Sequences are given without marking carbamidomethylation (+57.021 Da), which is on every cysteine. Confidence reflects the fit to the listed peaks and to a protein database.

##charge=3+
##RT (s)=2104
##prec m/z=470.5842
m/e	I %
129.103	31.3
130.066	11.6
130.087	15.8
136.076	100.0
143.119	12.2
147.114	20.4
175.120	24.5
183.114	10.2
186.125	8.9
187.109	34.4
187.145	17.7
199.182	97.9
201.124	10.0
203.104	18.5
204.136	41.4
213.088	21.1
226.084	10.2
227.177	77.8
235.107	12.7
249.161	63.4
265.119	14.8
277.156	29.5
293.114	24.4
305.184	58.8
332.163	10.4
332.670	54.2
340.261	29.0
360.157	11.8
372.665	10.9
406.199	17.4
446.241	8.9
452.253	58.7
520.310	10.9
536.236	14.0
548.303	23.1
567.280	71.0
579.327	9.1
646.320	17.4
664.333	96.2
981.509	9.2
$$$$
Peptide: IILYENPN[Deamidated]FTGK (very strong)
Modifications: deamidation on N8 | Molecular formula: C66H100N14O20 | Calculated mass: 1408.7238 Da | Cleavages seen: 8 of 11 | From protein: Beta-crystallin B2 (CRYBB2, P43320) | Residues whose order the peaks leave open: Y4-N6
Matched peaks: immonium Y 136.076 | a_2 199.182 | y_6 664.333 | b_2 227.177 | y_5 567.280 | LY-CO internal 249.161 | y_3 305.184 | y_4 452.253 | y_6^2 332.670 | y_2 204.136 | y_2-NH3 187.109 | y_1-H2O 129.103 | LY internal 277.156 | b_3 340.261 | YE internal 293.114 | PN[Deamidated] internal 213.088 | y_1 147.114 | y_6-H2O 646.320 | LYE internal 406.199 | y_1-NH3 130.087 | YE-CO internal 265.119 | PN[Deamidated]F internal 360.157 | y_2-H2O 186.125

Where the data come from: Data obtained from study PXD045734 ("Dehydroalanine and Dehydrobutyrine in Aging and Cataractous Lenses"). Origin (species): Homo sapiens. Digestion enzyme: trypsin. Instrument: Q Exactive; fragmentation: HCD.